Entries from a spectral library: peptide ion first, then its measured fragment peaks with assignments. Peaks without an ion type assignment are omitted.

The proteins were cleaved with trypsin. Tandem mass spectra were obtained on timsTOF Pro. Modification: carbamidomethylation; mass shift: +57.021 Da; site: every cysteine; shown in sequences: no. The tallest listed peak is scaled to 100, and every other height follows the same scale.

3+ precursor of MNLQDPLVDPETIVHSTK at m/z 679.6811
218.0947 ... 8 (a2)
246.0899 ... 9 (b2)
324.1173 ... 10 (internal DPE-H2O)
326.1689 ... 22 (internal DPL)
341.1449 ... 9 (internal QDP)
342.1282 ... 8 (internal DPE)
357.1774 ... 8 (internal LQD)
359.1726 ... 27 (b3)
425.2411 ... 17 (internal DPLV)
454.2347 ... 13 (y4-H2O)
471.2174 ... 7 (internal NLQD)
472.2511 ... 42 (y4)
487.2273 ... 12 (b4)
554.7833 ... 8 (y10-H2O 2+)
563.7906 ... 13 (y10 2+)
571.3169 ... 57 (y5)
602.2609 ... 42 (b5)
669.8704 ... 9 (y12 2+)
682.2780 ... 15 (b6-NH3)
684.4036 ... 32 (y6)
699.3101 ... 16 (b6)
785.4477 ... 49 (y7)
812.3926 ... 29 (b7)
914.4906 ... 27 (y8)
993.5353 ... 14 (y9-H2O)
1011.5445 ... 59 (y9)
1109.5531 ... 9 (y10-NH3)
1126.5713 ... 86 (y10)
1225.6449 ... 38 (y11)
1435.7786 ... 100 (y13)
1791.9458 ... 29 (y16)
ID confidence: almost certain

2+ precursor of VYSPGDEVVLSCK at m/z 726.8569
235.1416 ... 4 (a2)
263.1371 ... 5 (b2)
270.1072 ... 2 (internal PGD)
307.1398 ... 2 (y2)
350.1692 ... 7 (b3)
357.1379 ... 1 (internal SPGD)
394.1743 ... 6 (y3)
399.1491 ... 4 (internal PGDE)
498.2166 ... 4 (internal PGDEV)
507.2573 ... 10 (y4)
606.3264 ... 11 (y5)
705.3967 ... 8 (y6)
816.4268 ... 1 (y7-H2O)
834.4360 ... 6 (y7)
847.3828 ... 1 (b8)
949.4649 ... 5 (y8)
1006.4852 ... 9 (y9)
1085.5275 ... 5 (y10-H2O)
1103.5386 ... 100 (y10)
1172.5621 ... 17 (y11-H2O)
1190.5688 ... 63 (y11)
1335.6259 ... 4 (y12-H2O)
1353.6350 ... 4 (y12)
1452.7019 ... 3 (prec)
ID confidence: almost certain

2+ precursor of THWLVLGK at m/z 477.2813
239.1124 ... 42 (b2)
317.2129 ... 11 (y3)
324.1428 ... 8 (internal HW)
407.1784 ... 11 (b3-H2O)
416.2826 ... 15 (y4)
425.1922 ... 100 (b3)
510.2804 ... 5 (a4)
529.3743 ... 17 (y5)
536.2954 ... 24 (internal HWLV)
538.2757 ... 54 (b4)
609.3502 ... 14 (a5)
619.3384 ... 8 (b5-H2O)
637.3434 ... 22 (b5)
715.4522 ... 24 (y6)
ID confidence: highly likely

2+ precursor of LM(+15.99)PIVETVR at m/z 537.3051
310.2103 ... 3 (internal PIV)
358.2058 ... 2 (y3-NH3)
375.2332 ... 3 (y3)
439.2521 ... 3 (internal PIVE)
443.2479 ... 1 (internal IVET)
504.2777 ... 8 (y4)
540.3008 ... 4 (internal PIVET)
586.3176 ... 4 (y5-NH3)
603.3445 ... 26 (y5)
716.4269 ... 18 (y6)
736.4270 ... 1 (b7-CH4SO)
813.4807 ... 100 (y7)
896.5149 ... 6 (y8-CH4SO)
ID confidence: almost certain

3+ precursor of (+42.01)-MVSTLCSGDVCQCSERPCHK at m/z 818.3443
245.1315 ... 3 (a2)
260.0870 ... 2 (internal SGD)
273.1251 ... 4 (b2)
342.1456 ... 3 (b3-H2O)
349.1790 ... 1 (y5 2+)
360.1582 ... 3 (b3)
443.1950 ... 6 (b4-H2O)
461.2037 ... 3 (b4)
541.2512 ... 2 (y4)
556.2778 ... 6 (b5-H2O)
697.3531 ... 2 (y5)
730.8143 ... 6 (y11 2+)
860.3537 ... 11 (y14 2+)
913.4175 ... 1 (y7)
1047.4263 ... 9 (y17 2+)
1575.6461 ... 2 (y12)
1719.7004 ... 15 (y14)
1861.7068 ... 5 (y15-H2O)
1879.7261 ... 40 (y15)
1992.8148 ... 20 (y16)
2093.8584 ... 13 (y17)
2163.8828 ... 4 (y18-NH3)
2180.8879 ... 100 (y18)
2279.9651 ... 9 (y19)
ID confidence: almost certain